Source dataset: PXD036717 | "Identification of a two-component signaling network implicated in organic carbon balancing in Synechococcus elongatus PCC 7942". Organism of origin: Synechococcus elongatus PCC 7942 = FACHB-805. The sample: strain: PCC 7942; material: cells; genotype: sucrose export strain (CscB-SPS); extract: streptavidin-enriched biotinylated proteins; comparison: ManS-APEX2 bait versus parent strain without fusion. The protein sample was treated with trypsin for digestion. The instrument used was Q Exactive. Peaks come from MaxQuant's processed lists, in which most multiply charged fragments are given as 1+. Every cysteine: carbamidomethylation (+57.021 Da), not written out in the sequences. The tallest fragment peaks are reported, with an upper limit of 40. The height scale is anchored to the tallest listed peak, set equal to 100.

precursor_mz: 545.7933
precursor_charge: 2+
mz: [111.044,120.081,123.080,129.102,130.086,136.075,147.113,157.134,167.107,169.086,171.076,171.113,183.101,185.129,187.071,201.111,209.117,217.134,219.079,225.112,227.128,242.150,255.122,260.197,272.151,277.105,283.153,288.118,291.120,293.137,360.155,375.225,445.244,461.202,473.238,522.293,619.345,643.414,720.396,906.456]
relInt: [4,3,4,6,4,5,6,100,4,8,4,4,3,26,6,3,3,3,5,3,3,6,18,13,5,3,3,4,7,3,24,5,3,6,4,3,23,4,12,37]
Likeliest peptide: ALGETPFN[Deamidated]IK
How sure: firm, 99%
Elemental formula: C50H79N11O16
Calculated mass: 1089.5706 Da
Explained intensity: 75%
Backbone bonds with an ion: 8 of 9
Taxon: Synechococcus elongatus
Observed mass: 1089.572 Da
Fragment ions: y1 = 147.11 | y2 = 260.20 | y3 = 375.23 | y4 = 522.29 | y5 = 619.35 | y6 = 720.40 | y8 = 906.46 | b2 = 185.13 | b3 = 242.15 | y1-H2O = 129.10 | y1-NH3 = 130.09 | a2 = 157.13 | internal-LG = 171.11 | internal-GE = 187.07 | internal-GET = 288.12 | internal-PFN[Deamidated] = 360.16 | internal-TPFN[Deamidated] = 461.20 | internal-PFN[Deamidated]I = 473.24 | F immonium = 120.08